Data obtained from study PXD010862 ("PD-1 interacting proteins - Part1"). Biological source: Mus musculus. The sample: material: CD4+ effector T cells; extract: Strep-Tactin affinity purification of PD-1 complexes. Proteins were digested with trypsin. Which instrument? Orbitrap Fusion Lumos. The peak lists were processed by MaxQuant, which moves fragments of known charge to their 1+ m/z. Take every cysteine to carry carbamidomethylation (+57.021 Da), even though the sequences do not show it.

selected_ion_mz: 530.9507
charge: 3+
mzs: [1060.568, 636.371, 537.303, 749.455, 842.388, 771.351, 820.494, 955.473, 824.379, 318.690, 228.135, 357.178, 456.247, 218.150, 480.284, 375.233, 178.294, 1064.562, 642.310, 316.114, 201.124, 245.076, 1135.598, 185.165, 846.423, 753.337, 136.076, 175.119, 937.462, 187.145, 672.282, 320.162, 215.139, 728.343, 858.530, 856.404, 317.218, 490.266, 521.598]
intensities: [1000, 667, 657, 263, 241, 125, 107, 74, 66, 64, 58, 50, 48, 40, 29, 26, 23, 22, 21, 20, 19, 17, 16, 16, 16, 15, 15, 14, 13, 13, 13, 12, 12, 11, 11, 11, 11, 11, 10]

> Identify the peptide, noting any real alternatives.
{"GGLEVADEALVGYVAK": "99%"}

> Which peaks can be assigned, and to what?
636.371 is y6 | 537.303 is y5 | 749.455 is y7 | 842.388 is b9 | 771.351 is b8 | 820.494 is y8 | 955.473 is b10 | 824.379 is b9-H2O | 318.690 is y6 2+ | 228.135 is b3 | 357.178 is b4 | 456.247 is b5 | 218.150 is y2 | 480.284 is y4 | 375.233 is y7 2+ | 1064.562 is y10 | 642.310 is b7 | 316.114 is internal ADE | 201.124 is y2-NH3 | 245.076 is internal DE | 1135.598 is y11 | 753.337 is b8-H2O | 136.076 is immonium Y | 937.462 is b10-H2O | 320.162 is internal VGY | 317.218 is y3

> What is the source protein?
Unconventional myosin-Ig (Myo1g, Q5SUA5), residues 304 to 319.